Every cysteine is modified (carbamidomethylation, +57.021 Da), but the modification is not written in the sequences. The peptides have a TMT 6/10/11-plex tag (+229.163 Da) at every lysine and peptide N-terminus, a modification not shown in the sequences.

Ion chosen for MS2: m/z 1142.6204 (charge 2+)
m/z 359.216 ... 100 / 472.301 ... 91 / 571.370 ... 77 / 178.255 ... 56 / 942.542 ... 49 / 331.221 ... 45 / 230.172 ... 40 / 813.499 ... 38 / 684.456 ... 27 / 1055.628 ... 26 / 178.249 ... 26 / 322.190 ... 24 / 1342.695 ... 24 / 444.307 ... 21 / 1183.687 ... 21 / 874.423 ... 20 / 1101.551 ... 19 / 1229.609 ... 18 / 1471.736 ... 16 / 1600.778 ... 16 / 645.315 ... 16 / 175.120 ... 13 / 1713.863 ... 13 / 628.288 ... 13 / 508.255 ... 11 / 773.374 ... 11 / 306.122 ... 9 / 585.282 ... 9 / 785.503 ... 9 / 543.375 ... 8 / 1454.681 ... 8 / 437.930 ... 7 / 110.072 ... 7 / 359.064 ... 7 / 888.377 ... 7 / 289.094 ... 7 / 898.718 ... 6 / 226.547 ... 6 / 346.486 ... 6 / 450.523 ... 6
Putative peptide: ELVLEEIQNITQHGEFR, very high
Modifications: only the fixed ones
Chemical formula: C98[13C]4H163N26[15N]O32
Precursor error: +8.8 ppm
Intensity explained: 83%
From protein: Hydrogenase maturation protease (Dhaf_2740, B8FWF4)
Residues: 144-160
Species: Desulfitobacterium hafniense
Neutral mass: 2283.226 Da
Residues whose order the peaks leave open: N9-I10, G14-E15
Peak identities:
175.120 → y1
322.190 → y2
508.255 → y4
645.315 → y5
773.374 → y6
874.423 → y7
1101.551 → y9
1229.609 → y10
1342.695 → y11
1471.736 → y12
1600.778 → y13
1713.863 → y14
359.216 → b1
472.301 → b2
571.370 → b3
684.456 → b4
813.499 → b5
942.542 → b6
1055.628 → b7
1183.687 → b8
628.288 → y5-NH3
331.221 → a1
444.307 → a2
543.375 → a3
785.503 → a5
110.072 → imm(H)
230.172 → tag ion

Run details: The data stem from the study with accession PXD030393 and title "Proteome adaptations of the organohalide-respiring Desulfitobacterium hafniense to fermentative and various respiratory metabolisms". Sample: Desulfitobacterium hafniense DCB-2. The sample: strain: DCB-2; material: cells; extract: OFF-Gel peptide fraction; fraction: 02. Cleaved with trypsin. Instrument = Orbitrap Fusion Lumos; fragmentation = HCD.